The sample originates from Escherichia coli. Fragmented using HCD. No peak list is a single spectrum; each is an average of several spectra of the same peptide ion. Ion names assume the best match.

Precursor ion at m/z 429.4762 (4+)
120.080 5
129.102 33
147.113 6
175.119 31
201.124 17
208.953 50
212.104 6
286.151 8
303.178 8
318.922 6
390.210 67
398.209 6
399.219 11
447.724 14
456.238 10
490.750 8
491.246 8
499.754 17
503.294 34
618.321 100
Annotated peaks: 175.12 y(1)+, 303.18 y(2)+, 390.21 y(3)+, 503.29 y(4)+, 618.32 y(5)+, 399.22 b(7)++, 456.24 b(8)++, 499.75 b(9)++, 286.15 y(2)-NH3+, 447.72 b(8)-NH3++, 490.75 b(9)-H2O++, 491.25 b(9)-NH3++, 201.12 int IS, 212.10 int PN
Likeliest peptide: RKEPNTANSVDISQR - 0.99
Modified residues: none
Molecular formula: C69H119N25O26
Bonds covered: 8 of 14
Source protein: Flagella synthesis protein FlgN (flgN, P43533)
Stretches of unproven order: R1-A7